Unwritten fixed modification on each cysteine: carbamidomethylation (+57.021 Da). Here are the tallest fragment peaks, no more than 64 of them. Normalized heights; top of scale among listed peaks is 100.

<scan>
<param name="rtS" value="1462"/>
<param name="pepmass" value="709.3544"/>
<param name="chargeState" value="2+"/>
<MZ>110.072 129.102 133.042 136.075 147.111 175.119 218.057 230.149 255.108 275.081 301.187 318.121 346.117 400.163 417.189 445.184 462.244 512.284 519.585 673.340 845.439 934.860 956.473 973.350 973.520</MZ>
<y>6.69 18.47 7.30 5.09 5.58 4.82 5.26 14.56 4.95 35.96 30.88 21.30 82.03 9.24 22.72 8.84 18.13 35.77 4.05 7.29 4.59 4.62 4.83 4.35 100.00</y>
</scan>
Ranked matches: {"CGGAVPNLHPNPGK": "99%"}
Mass error: +0.7 ppm
Intensity explained: 87%
Protein: SAG-related sequence SRS20A (TGGT1_285870, S7UNS7)
Protein positions: 63-76
Protein's organism: Toxoplasma gondii
Order taken from the database: C1-G2, P6-H9, P10-N11, P12-G13
Identified fragments: 110.072 imm(H), 129.102 y1-18, 133.042 a1, 147.111 y1, 218.057 b2, 275.081 b3, 301.187 y3, 318.121 a4, 346.117 b4, 417.189 a5, 445.184 b5, 462.244 int PNLH, 512.284 y5, 673.340 int PNLHPN, 973.520 y9

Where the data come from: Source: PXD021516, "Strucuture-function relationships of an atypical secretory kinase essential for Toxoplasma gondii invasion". The sample was sourced from Toxoplasma gondii GT1. Protease for the digest: trypsin. The instrument in this experiment was Q Exactive Plus.